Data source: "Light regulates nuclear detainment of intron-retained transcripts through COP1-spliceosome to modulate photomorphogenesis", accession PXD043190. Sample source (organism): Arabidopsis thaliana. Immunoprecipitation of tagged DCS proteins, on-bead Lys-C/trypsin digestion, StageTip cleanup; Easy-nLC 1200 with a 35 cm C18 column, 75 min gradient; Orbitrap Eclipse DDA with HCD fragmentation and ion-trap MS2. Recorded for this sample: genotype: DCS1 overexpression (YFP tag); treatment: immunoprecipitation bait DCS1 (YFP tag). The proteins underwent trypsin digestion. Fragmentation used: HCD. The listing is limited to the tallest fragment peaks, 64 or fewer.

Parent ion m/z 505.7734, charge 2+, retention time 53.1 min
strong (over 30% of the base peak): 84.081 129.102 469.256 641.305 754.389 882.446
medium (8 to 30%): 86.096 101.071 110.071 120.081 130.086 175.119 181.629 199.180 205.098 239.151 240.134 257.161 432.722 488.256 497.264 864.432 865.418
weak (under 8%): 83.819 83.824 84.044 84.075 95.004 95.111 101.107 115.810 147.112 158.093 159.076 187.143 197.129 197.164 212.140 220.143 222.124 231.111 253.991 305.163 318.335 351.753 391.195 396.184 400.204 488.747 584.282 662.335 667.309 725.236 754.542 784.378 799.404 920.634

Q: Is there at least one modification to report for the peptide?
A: No reportable modification.

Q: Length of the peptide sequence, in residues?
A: The peptide is 8 residues long.

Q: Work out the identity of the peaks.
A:
175.12 → y1 +R
469.26 → y3 +FF
584.28 → y4 +D
641.31 → y5 +G
754.39 → y6 +L
882.45 → y7 +Q
257.16 → b2 +KQ
158.09 → y1-NH3
305.16 → y2-NH3
864.43 → y7-H2O
865.42 → y7-NH3
432.72 → y7-H2O^2
239.15 → b2-H2O
240.13 → b2-NH3
101.11 → a1
497.26 → precursor-NH3^2
84.04 → immonium Q-NH3
84.08 → immonium K-NH3
86.10 → immonium L/I
101.07 → immonium Q
120.08 → immonium F

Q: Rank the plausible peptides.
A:
  KQLGDFFR [firm]

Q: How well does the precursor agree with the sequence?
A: The deviation from the calculated m/z of 505.7745 is -2.2 ppm.